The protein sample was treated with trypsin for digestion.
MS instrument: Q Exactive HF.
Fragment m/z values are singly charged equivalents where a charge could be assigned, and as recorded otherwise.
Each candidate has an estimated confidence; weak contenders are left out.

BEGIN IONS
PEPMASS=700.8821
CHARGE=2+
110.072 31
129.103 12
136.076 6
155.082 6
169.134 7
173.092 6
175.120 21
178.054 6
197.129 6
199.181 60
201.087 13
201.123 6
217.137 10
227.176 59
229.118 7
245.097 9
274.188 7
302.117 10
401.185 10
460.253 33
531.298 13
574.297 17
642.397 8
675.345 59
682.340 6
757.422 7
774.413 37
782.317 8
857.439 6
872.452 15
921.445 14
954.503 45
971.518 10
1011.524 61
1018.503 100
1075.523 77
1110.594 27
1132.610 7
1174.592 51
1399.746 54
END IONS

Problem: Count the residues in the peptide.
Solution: Peptide length = 13 residues.

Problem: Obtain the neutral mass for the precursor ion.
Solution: In daltons, 1399.750, from (m/z − 1.00728) × 2.

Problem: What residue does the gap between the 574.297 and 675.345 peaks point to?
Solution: The separation is 101.048, consistent with threonine (T) at residue mass 101.048.

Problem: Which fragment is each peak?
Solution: 175.120: y1; 460.253: y4; 574.297: y5; 675.345: y6; 774.413: y7; 921.445: y8; 1018.503: y9; 1075.523: y10; 1174.592: y11; 227.176: b2; 954.503: y9-CH4SO; 1011.524: y10-CH4SO; 1110.594: y11-CH4SO; 199.181: a2; 155.082: internal GP; 201.123: internal VT; 245.097: internal PM(ox); 302.117: internal GPM(ox); 401.185: internal VGPM(ox)

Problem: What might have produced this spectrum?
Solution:
1) LIVGPM(ox)VTNPSTR (confidence 99%)

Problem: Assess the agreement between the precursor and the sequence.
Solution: The m/z calculates to 700.8819, so the error is +0.2 ppm.

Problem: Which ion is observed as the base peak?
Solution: The peak at m/z 1018.503 is assigned to y9, which represents the last 9 residues (PMVTNPSTR), charge 1+.